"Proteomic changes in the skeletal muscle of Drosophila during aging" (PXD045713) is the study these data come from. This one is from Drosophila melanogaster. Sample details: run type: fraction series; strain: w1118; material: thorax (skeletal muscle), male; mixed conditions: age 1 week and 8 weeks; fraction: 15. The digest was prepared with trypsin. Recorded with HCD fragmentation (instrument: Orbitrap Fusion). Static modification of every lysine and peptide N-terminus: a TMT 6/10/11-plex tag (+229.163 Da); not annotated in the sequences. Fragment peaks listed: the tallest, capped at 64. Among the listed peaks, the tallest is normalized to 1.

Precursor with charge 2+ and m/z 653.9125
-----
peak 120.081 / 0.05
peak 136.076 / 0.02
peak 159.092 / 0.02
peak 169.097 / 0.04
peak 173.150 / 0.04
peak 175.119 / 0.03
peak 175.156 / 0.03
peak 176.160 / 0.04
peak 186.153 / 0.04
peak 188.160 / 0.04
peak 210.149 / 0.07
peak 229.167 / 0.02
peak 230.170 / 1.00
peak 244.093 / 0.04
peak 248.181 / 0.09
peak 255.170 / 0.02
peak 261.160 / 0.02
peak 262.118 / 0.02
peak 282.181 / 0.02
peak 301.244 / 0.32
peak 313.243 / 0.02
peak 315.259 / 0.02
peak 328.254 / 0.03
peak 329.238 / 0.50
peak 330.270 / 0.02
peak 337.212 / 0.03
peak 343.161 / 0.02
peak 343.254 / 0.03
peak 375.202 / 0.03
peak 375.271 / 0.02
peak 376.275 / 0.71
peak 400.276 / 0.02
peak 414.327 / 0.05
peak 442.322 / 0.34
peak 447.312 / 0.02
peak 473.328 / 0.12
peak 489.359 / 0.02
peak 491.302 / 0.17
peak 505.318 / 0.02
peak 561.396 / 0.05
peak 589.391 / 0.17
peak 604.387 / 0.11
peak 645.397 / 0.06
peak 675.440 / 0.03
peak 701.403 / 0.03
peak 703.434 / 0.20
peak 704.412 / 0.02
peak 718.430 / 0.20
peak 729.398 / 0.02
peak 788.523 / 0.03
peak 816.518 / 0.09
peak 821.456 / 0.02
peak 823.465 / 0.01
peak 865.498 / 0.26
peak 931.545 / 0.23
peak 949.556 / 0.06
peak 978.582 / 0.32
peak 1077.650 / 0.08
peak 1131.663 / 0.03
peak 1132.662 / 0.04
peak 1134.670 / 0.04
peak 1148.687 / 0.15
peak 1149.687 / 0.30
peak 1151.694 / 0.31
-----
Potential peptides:
- VLFNLDK (prob. 0.99)
Molecular formula: C56[13C]8H105N11[15N]2O15
Precursor error: +3.2 ppm
Intensity explained: 72%
Bonds covered: 6 of 6
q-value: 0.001
Protein: LP06141p (Dmel\CG15544, Q9VA34)
Neutral mass: 1305.810 Da
Peak identities:
-----
peak 120.081 / 0.05 (imm. F)
peak 136.076 / 0.02 (unknown)
peak 159.092 / 0.02 (unknown)
peak 169.097 / 0.04 (unknown)
peak 173.150 / 0.04 (unknown)
peak 175.119 / 0.03 (unknown)
peak 175.156 / 0.03 (unknown)
peak 176.160 / 0.04 (unknown)
peak 186.153 / 0.04 (unknown)
peak 188.160 / 0.04 (unknown)
peak 210.149 / 0.07 (unknown)
peak 229.167 / 0.02 (unknown)
peak 230.170 / 1.00 (intact tag)
peak 244.093 / 0.04 (unknown)
peak 248.181 / 0.09 (unknown)
peak 255.170 / 0.02 (unknown)
peak 261.160 / 0.02 (int(LF))
peak 262.118 / 0.02 (int(FN))
peak 282.181 / 0.02 (unknown)
peak 301.244 / 0.32 (a1+)
peak 313.243 / 0.02 (unknown)
peak 315.259 / 0.02 (unknown)
peak 328.254 / 0.03 (unknown)
peak 329.238 / 0.50 (b1+)
peak 330.270 / 0.02 (unknown)
peak 337.212 / 0.03 (unknown)
peak 343.161 / 0.02 (int(NLD))
peak 343.254 / 0.03 (unknown)
peak 375.202 / 0.03 (int(LFN))
peak 375.271 / 0.02 (unknown)
peak 376.275 / 0.71 (y1+)
peak 400.276 / 0.02 (unknown)
peak 414.327 / 0.05 (a2+)
peak 442.322 / 0.34 (b2+)
peak 447.312 / 0.02 (unknown)
peak 473.328 / 0.12 (unknown)
peak 489.359 / 0.02 (unknown)
peak 491.302 / 0.17 (y2+)
peak 505.318 / 0.02 (unknown)
peak 561.396 / 0.05 (a3+)
peak 589.391 / 0.17 (b3+)
peak 604.387 / 0.11 (y3+)
peak 645.397 / 0.06 (parent-NH3++)
peak 675.440 / 0.03 (a4+)
peak 701.403 / 0.03 (y4-NH3+)
peak 703.434 / 0.20 (b4+)
peak 704.412 / 0.02 (unknown)
peak 718.430 / 0.20 (y4+)
peak 729.398 / 0.02 (unknown)
peak 788.523 / 0.03 (a5+)
peak 816.518 / 0.09 (b5+)
peak 821.456 / 0.02 (unknown)
peak 823.465 / 0.01 (unknown)
peak 865.498 / 0.26 (y5+)
peak 931.545 / 0.23 (b6+)
peak 949.556 / 0.06 (unknown)
peak 978.582 / 0.32 (y6+)
peak 1077.650 / 0.08 (unknown)
peak 1131.663 / 0.03 (unknown)
peak 1132.662 / 0.04 (unknown)
peak 1134.670 / 0.04 (unknown)
peak 1148.687 / 0.15 (unknown)
peak 1149.687 / 0.30 (unknown)
peak 1151.694 / 0.31 (unknown)
-----